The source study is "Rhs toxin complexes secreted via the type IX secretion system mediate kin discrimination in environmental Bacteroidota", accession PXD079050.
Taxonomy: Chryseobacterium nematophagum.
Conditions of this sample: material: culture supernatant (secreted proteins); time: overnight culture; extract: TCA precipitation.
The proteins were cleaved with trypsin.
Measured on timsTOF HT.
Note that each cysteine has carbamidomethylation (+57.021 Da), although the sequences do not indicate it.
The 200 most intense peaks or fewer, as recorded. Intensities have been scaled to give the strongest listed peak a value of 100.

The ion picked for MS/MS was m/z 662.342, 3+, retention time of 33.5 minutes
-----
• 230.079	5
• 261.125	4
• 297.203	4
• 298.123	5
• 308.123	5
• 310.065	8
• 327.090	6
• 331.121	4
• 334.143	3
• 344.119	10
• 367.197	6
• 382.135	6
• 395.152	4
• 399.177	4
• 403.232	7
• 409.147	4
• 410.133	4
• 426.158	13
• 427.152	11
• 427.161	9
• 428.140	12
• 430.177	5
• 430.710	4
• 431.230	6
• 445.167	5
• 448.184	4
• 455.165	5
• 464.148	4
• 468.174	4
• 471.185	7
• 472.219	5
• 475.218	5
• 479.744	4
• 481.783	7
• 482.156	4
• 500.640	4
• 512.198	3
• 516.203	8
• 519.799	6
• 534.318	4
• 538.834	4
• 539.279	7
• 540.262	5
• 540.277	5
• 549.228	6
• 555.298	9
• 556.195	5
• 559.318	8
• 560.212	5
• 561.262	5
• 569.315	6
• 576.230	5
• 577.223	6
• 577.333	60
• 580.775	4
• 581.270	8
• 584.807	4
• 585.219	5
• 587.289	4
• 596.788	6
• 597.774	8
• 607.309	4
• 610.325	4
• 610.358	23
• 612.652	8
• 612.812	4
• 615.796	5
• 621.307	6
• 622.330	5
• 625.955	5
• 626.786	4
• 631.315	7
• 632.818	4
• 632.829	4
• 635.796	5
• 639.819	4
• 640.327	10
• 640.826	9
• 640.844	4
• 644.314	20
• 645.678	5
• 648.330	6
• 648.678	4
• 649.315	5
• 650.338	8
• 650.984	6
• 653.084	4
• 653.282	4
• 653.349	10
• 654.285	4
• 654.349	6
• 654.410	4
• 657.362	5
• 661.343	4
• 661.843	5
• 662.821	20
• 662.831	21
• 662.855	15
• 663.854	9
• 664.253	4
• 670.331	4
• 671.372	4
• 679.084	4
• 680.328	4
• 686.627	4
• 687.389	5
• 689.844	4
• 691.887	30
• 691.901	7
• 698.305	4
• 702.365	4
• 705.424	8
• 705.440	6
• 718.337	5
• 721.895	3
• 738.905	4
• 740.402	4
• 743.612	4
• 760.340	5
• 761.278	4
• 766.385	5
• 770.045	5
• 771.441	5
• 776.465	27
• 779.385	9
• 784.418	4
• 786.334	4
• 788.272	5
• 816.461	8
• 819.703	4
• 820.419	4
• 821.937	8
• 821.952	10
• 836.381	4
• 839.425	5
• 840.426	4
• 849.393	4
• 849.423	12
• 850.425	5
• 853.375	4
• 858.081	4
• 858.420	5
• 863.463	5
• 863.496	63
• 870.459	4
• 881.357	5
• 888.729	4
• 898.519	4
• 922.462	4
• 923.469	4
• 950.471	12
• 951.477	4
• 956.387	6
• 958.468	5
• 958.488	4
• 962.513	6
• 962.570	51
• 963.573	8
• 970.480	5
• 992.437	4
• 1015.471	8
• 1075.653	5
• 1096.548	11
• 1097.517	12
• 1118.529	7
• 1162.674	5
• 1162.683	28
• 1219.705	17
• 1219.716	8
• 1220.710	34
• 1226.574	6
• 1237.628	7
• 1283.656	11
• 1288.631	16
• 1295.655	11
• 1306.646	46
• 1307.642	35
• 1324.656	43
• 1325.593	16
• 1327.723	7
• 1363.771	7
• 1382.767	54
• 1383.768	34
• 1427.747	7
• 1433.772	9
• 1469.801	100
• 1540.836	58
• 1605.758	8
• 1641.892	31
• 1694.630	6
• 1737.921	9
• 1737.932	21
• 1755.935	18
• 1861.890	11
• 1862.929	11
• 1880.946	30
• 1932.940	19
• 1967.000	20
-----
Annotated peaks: 367.197 -> y3, 577.333 -> y5, 705.424 -> y6, 776.465 -> y7, 863.496 -> y8, 962.570 -> y9, 481.783 -> y9^2+, 1075.653 -> y10, 1162.683 -> y11, 1219.705 -> y12, 610.358 -> y12^2+, 1382.767 -> y13, 691.887 -> y13^2+, 1469.801 -> y14, 1540.836 -> y15, 1641.892 -> y16, 1755.935 -> y17, 230.079 -> b2, 344.119 -> b3, 445.167 -> b4, 516.203 -> b5, 1737.921 -> y17-H2O, 327.090 -> b3-NH3, 427.152 -> b4-H2O, 428.140 -> b4-NH3, 585.219 -> b6-H2O, 308.123 -> internal SYG, 431.230 -> internal PIGY, 963.573 -> y9 iso1, 1383.768 -> y13 iso1
Likeliest peptide: NDNTASYGSIVSAKPIGYK
Reliability: near certain, 99%
Modifications: none
Matched intensity: 37%